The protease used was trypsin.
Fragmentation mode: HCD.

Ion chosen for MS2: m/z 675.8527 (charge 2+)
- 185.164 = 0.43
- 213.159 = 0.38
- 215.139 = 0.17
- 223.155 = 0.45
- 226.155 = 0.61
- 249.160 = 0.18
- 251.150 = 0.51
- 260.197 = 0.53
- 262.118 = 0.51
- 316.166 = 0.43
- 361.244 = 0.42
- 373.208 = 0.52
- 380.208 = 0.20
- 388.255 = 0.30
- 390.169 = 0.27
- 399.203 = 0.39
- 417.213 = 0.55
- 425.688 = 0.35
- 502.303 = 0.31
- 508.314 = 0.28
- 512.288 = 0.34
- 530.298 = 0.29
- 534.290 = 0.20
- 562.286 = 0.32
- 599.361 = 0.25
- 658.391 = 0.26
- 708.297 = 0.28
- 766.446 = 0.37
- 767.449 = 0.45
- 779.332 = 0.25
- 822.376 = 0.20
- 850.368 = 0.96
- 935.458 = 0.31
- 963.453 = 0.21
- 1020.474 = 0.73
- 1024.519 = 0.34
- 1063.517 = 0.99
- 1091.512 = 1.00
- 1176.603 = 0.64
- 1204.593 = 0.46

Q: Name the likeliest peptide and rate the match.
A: GRDSYEAALGALK
Estimated confidence: high
Lower-ranked matches: none close

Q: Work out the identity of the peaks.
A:
260.20  y2
388.26  y4
708.30  b6
779.33  b7
390.17  b7(2+)
850.37  b8
425.69  b8(2+)
963.45  b9
1020.47  b10
1091.51  b11
1204.59  b12
822.38  a8
935.46  a9
1063.52  a11
1176.60  a12